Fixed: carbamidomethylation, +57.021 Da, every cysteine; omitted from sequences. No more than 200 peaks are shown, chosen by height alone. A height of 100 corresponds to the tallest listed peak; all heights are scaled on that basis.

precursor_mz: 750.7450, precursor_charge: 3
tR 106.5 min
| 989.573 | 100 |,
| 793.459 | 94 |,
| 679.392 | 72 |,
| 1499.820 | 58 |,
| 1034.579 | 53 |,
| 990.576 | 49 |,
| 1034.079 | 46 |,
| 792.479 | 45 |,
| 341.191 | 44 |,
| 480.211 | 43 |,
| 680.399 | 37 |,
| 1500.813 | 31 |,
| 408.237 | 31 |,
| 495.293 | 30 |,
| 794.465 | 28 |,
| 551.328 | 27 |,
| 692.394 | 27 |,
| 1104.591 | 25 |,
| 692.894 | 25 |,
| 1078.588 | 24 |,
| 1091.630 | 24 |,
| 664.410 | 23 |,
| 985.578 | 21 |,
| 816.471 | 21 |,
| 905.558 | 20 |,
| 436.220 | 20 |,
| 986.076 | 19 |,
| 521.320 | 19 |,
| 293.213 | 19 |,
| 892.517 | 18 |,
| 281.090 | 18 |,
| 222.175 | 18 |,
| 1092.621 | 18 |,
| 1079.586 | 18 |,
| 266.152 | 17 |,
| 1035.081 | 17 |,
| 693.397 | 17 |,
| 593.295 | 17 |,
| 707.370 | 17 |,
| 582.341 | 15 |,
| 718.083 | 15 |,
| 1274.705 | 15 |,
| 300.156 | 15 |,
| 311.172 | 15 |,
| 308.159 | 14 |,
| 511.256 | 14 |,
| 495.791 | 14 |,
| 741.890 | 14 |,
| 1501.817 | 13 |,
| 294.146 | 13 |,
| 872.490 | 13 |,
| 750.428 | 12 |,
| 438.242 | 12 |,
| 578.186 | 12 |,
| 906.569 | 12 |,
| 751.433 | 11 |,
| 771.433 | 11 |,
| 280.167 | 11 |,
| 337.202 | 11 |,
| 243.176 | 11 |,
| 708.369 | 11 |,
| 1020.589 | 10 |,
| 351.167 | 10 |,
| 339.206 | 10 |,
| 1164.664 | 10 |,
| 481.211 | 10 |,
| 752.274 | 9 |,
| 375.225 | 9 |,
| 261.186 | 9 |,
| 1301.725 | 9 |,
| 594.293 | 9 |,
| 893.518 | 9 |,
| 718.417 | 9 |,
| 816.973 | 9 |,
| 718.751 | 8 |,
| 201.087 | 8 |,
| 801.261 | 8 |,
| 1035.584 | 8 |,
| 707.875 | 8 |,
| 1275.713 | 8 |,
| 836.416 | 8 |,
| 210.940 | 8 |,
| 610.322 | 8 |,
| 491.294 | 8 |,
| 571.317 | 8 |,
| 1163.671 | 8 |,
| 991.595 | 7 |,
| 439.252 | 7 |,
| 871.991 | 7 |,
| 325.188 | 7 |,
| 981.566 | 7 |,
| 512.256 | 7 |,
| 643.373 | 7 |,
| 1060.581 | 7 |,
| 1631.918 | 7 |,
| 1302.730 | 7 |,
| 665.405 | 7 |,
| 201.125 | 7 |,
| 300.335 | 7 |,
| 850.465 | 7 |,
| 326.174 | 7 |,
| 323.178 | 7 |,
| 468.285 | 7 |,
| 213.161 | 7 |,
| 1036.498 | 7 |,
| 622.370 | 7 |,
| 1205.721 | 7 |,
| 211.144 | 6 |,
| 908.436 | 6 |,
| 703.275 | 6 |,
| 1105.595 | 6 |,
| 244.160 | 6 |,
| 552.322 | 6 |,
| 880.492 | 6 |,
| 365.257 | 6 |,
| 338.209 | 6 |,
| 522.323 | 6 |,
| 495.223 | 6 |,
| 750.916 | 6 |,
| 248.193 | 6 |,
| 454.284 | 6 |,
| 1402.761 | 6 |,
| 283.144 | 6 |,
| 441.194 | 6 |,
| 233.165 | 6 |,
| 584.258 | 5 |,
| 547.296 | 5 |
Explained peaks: y3 +QER[+6.0201] = 438.242 | y4 +L = 551.328 | y5 +I = 664.410 | y6 +E = 793.459 | y7 +V = 892.517 | y8 +P = 989.573 | y8^2+ = 495.293 | y9 +D = 1104.591 | y11 +GL = 1274.705 | y12 +Q = 1402.761 | y13 +P = 1499.820 | y14 +K[+4.0251] = 1631.918 | y14^2+ = 816.471 | y15^2+ +Q = 880.492 | y17^2+ +PI = 985.578 | b2 +IS[+79.9663] = 281.090 | b15^2+ = 850.465 | y13-NH3^2+ = 741.890 | y15-NH3^2+ = 871.991 | b3-H3PO4 = 280.167 | b9-H3PO4^2+ = 468.285 | b11-H3PO4 = 1163.671 | b11-H3PO4^2+ = 582.341 | precursor-H3PO4^3+ = 718.083 | internal LDP = 326.174 | internal PIQ = 339.206 | internal PQGLD = 511.256 | internal PVEILQ = 680.399 | y8^2+ M+1 = 495.791 | internal PQGLD M+1 = 512.256 | precursor-H3PO4^3+ M+1 = 718.417 | precursor-H3PO4^3+ M+2 = 718.751 | y6 M+1 = 794.465 | y14^2+ M+1 = 816.973 | y15-NH3^2+ M+1 = 872.490 | y7 M+1 = 893.518 | y17^2+ M+1 = 986.076 | y8 M+1 = 990.576 | y9 M+1 = 1105.595 | b11-H3PO4 M+1 = 1164.664 | y11 M+1 = 1275.713 | y13 M+1 = 1500.813 | y13 M+2 = 1501.817
Hits:
1. IS[+79.9663]PIQK[+4.0251]PQGLDPVEILQER[+6.0201], 99%
Molecular formula: C90[13C]6H159[2H]4N26O33P | Calculated monoisotopic mass: 2249.2066 Da | Matched intensity: 43% | Bonds covered: 13 of 18 | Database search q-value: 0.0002 | Organism: Homo sapiens | Observed mass: 2249.213 Da

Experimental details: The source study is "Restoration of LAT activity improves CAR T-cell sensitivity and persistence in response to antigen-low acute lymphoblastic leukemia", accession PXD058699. In terms of species, the sample is from Homo sapiens. Sample details: strain: Jurkat (CD22BBz CAR clone) co-incubated with NALM6; material: cells; time: 15 min co-incubation; extract: phosphopeptides (TiO2 and Fe-NTA enrichment); fraction: high pH fraction 11. Proteins were proteolysed with trypsin. Mass spectrometer: Q Exactive HF-X. Fragmentation method: HCD.